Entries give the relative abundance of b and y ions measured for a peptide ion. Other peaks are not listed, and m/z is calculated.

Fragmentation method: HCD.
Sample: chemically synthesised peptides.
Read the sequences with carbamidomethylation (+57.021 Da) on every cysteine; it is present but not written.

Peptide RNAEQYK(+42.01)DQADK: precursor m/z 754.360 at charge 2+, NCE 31
{147.113, 37%} y(1); {262.140, 45%} y(2); {271.151, 2%} b(2); {333.177, 30%} y(3); {342.188, 7%} b(3)
{461.235, 33%} y(4); {466.733, 11%} b(7)++; {471.231, 22%} b(4); {524.246, 6%} b(8)++; {576.262, 21%} y(5)
{588.276, 1%} b(9)++; {599.290, 27%} b(5); {623.794, 11%} b(10)++; {746.368, 27%} y(6); {762.353, 36%} b(6)
{909.431, 7%} y(7); {932.458, 43%} b(7); {1037.490, 5%} y(8); {1047.485, 100%} b(8); {1175.544, 29%} b(9)
{1246.581, 25%} b(10); {1351.612, 2%} y(11); {1361.608, 44%} b(11)

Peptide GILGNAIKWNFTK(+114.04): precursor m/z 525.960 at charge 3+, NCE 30
{171.113, 75%} b(2); {261.156, 100%} y(1); {284.197, 18%} b(3); {341.218, 8%} b(4); {362.203, 69%} y(2)
{509.272, 33%} y(3); {526.298, 23%} b(6); {561.309, 21%} y(8)++; {618.330, 29%} y(9)++; {623.315, 13%} y(4)
{646.841, 78%} y(10)++; {703.383, 38%} y(11)++; {809.394, 16%} y(5); {937.489, 38%} y(6); {1050.573, 23%} y(7)
{1121.610, 6%} y(8)

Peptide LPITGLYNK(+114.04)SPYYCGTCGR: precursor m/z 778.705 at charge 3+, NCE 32
{175.119, 4%} y(1); {211.144, 40%} b(2); {232.140, 4%} y(2); {324.228, 6%} b(3); {355.639, 2%} y(6)++
{392.171, 6%} y(3); {425.276, 7%} b(4); {437.171, 2%} y(7)++; {482.297, 14%} b(5); {493.219, 5%} y(4)
{550.240, 32%} y(5); {567.229, 19%} y(9)++; {595.381, 6%} b(6); {601.332, 1%} b(10)++; {610.745, 2%} y(10)++
{710.271, 51%} y(6); {731.814, 2%} y(11)++; {758.445, 5%} b(7); {788.835, 1%} y(12)++; {872.488, 5%} b(8)
{873.334, 62%} y(7); {1005.943, 2%} y(16)++; {1036.397, 23%} y(8); {1114.625, 2%} b(9); {1133.450, 100%} y(9)
{1201.658, 2%} b(10); {1220.482, 32%} y(10); {1462.620, 4%} y(11); {1576.663, 3%} y(12)

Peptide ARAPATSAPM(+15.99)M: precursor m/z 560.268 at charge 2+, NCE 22
{150.058, 2%} y(1); {297.094, 2%} y(2); {299.183, 2%} b(3); {363.698, 2%} b(8)++; {394.146, 85%} y(3)
{412.225, 8%} b(9)++; {465.184, 5%} y(4); {467.272, 3%} b(5); {485.742, 15%} b(10)++; {552.216, 2%} y(5)
{568.320, 6%} b(6); {653.263, 1%} y(6); {655.352, 7%} b(7); {726.389, 100%} b(8); {821.353, 1%} y(8)
{970.477, 5%} b(10)

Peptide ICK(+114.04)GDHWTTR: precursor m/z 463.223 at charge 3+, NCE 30
{175.119, 9%} y(1); {274.122, 9%} b(2); {276.167, 6%} y(2); {350.680, 10%} y(5)++; {377.214, 31%} y(3)
{408.193, 3%} y(6)++; {436.704, 15%} y(7)++; {516.260, 2%} b(3); {557.773, 53%} y(8)++; {563.294, 34%} y(4)
{637.788, 100%} y(9)++; {688.308, 1%} b(5); {700.353, 20%} y(5); {815.379, 5%} y(6); {825.367, 1%} b(6)
{872.401, 32%} y(7)

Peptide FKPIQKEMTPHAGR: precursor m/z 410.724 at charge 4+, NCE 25
{175.119, 2%} y(1); {220.622, 2%} y(4)++; {232.140, 2%} y(2); {269.148, 10%} y(5)++; {276.171, 8%} b(2)
{303.178, 10%} y(3); {319.672, 2%} y(6)++; {342.843, 2%} y(9)+++; {385.192, 3%} y(7)++; {423.224, 6%} y(11)+++
{440.236, 5%} y(4); {449.714, 4%} y(8)++; {455.575, 100%} y(12)+++; {498.273, 11%} y(13)+++; {513.761, 13%} y(9)++
{537.289, 13%} y(5); {577.790, 7%} y(10)++; {634.332, 4%} y(11)++; {638.337, 3%} y(6); {682.859, 1%} y(12)++
{769.377, 3%} y(7); {898.420, 2%} y(8)

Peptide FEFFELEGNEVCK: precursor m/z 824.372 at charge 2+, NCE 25
{147.113, 12%} y(1); {277.118, 100%} b(2); {307.143, 39%} y(2); {406.212, 14%} y(3); {424.187, 72%} b(3)
{535.254, 11%} y(4); {539.248, 2%} y(9)++; {571.255, 15%} b(4); {612.782, 4%} y(10)++; {649.297, 13%} y(5)
{686.316, 29%} y(11)++; {700.298, 21%} b(5); {706.319, 85%} y(6); {750.837, 2%} y(12)++; {813.382, 16%} b(6)
{835.361, 84%} y(7); {942.424, 14%} b(7); {948.445, 77%} y(8); {999.446, 2%} b(8); {1077.488, 63%} y(9)
{1113.489, 2%} b(9); {1224.557, 50%} y(10); {1242.531, 6%} b(10); {1341.600, 4%} b(11); {1371.625, 29%} y(11)
{1501.630, 2%} b(12)

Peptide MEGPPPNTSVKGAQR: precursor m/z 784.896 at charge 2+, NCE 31
{175.119, 5%} y(1); {261.090, 8%} b(2); {303.178, 3%} y(2); {318.112, 20%} b(3); {374.215, 2%} y(3)
{415.165, 7%} b(4); {431.236, 17%} y(4); {512.217, 8%} b(5); {529.291, 12%} y(10)++; {559.331, 10%} y(5)
{577.817, 83%} y(11)++; {626.344, 100%} y(12)++; {654.855, 92%} y(13)++; {658.399, 4%} y(6); {719.376, 10%} y(14)++
{723.313, 2%} b(7); {745.432, 13%} y(7); {846.479, 11%} y(8); {960.522, 7%} y(9); {1057.575, 57%} y(10)
{1154.628, 83%} y(11); {1251.680, 6%} y(12); {1266.615, 1%} b(13); {1308.702, 11%} y(13); {1437.745, 1%} y(14)

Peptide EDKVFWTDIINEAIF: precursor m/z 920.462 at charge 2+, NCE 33
{166.086, 49%} y(1); {279.170, 90%} y(2); {373.172, 44%} b(3); {472.240, 85%} b(4); {511.235, 24%} b(8)++
{567.777, 24%} b(9)++; {619.309, 72%} b(5); {624.319, 9%} b(10)++; {681.340, 12%} b(11)++; {745.862, 22%} b(12)++
{805.388, 40%} b(6); {906.436, 21%} b(7); {1021.463, 100%} b(8); {1134.547, 94%} b(9); {1247.631, 35%} b(10)
{1361.674, 13%} b(11); {1490.716, 9%} b(12); {1561.753, 12%} b(13)

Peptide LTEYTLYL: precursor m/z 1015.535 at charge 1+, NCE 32
{215.139, 100%} b(2); {295.165, 72%} y(2); {344.182, 62%} b(3); {408.249, 4%} y(3); {507.245, 50%} b(4)
{608.293, 71%} b(5); {721.377, 24%} b(6)

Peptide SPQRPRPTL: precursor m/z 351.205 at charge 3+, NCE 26
{132.102, 3%} y(1); {185.092, 2%} b(2); {235.130, 2%} b(4)++; {330.202, 1%} y(3); {361.706, 1%} b(6)++
{370.232, 3%} y(6)++; {434.262, 47%} y(7)++; {460.757, 11%} b(8)++; {482.788, 100%} y(8)++; {583.356, 6%} y(5)

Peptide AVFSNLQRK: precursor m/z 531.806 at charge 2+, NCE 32
{147.113, 3%} y(1); {171.113, 39%} b(2); {303.214, 7%} y(2); {318.181, 7%} b(3); {329.703, 5%} y(5)++
{373.219, 18%} y(6)++; {405.213, 2%} b(4); {431.272, 13%} y(3); {446.754, 100%} y(7)++; {496.288, 16%} y(8)++
{544.357, 13%} y(4); {632.340, 1%} b(6); {658.399, 22%} y(5); {745.432, 58%} y(6); {892.500, 82%} y(7)
{916.500, 2%} b(8); {991.568, 1%} y(8)

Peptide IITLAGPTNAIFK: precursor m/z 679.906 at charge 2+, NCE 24
{147.113, 4%} y(1); {227.175, 50%} b(2); {294.181, 10%} y(2); {328.223, 43%} b(3); {395.727, 3%} y(7)++
{407.265, 3%} y(3); {424.237, 2%} y(8)++; {441.307, 14%} b(4); {459.756, 8%} y(9)++; {478.302, 2%} y(4)
{512.344, 20%} b(5); {516.298, 4%} y(10)++; {566.822, 20%} y(11)++; {569.366, 6%} b(6); {592.345, 2%} y(5)
{623.364, 3%} y(12)++; {790.446, 34%} y(7); {847.467, 100%} y(8); {918.504, 67%} y(9); {952.546, 1%} b(10)
{1031.588, 17%} y(10); {1065.630, 1%} b(11); {1132.636, 45%} y(11)

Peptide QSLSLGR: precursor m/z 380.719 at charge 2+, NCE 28
{175.119, 9%} y(1); {216.098, 7%} b(2); {232.140, 34%} y(2); {345.224, 33%} y(3); {432.257, 100%} y(4)
{545.341, 56%} y(5); {632.373, 23%} y(6)